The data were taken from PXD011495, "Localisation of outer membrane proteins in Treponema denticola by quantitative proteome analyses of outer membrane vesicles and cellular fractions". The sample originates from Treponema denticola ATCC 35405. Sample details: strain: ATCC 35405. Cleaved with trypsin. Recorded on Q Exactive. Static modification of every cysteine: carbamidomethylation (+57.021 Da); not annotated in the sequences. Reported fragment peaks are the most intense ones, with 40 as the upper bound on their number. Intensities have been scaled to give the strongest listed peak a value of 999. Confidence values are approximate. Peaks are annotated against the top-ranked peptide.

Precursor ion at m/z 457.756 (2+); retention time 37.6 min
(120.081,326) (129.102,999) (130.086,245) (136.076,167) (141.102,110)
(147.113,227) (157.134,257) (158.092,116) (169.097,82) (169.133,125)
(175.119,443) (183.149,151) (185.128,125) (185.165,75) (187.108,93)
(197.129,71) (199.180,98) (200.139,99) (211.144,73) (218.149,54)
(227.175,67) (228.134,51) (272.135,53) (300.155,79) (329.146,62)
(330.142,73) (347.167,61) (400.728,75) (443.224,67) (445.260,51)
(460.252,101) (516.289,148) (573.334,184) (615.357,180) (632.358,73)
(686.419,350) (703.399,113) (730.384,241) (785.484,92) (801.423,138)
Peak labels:
175.119 → y1 +R
516.289 → y4 +NLN
615.357 → y5 +V
730.384 → y6 +D
801.423 → y7 +A
185.128 → b2 +LA
300.155 → b3 +D
158.092 → y1-NH3
272.135 → y2-NH3
157.134 → a2
329.146 → DVN internal
Proposed peptide: LADVNLNR [99%]
Formula: C38H67N13O13; Theoretical neutral mass: 913.4981 Da; Taxon: Treponema denticola; Measured neutral mass: 913.497 Da